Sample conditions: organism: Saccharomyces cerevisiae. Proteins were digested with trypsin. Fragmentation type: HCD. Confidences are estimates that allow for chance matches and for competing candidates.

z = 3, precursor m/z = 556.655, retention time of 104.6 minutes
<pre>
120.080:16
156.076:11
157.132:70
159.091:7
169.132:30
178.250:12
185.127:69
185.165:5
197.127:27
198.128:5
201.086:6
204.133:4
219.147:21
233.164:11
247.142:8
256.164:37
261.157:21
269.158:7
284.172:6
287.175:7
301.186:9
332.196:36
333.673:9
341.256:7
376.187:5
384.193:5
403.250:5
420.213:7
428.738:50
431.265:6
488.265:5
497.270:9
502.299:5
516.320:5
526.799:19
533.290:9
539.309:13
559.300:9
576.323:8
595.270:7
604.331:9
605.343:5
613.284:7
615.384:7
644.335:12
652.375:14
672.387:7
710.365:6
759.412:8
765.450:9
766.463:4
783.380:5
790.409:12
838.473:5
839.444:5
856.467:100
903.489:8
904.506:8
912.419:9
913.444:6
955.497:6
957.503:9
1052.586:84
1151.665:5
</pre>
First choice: GGKPAQLIIWALSEGK
P(correct): 0.90
Mods: none | Calculated mass: 1666.9406 Da | Intensity explained: 9% | Backbone bonds with an ion: 7 of 15 | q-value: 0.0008 | Residues the ladder does not order: G1-L7, S13-E14, G15-K16
Identified fragments:
652.375: b7
790.409: y7
604.331: y6
533.290: y5
765.450: b8
903.489: y8
159.091: Imm-W
420.213: y4
431.265: b9-NH3(2+)
204.133: y2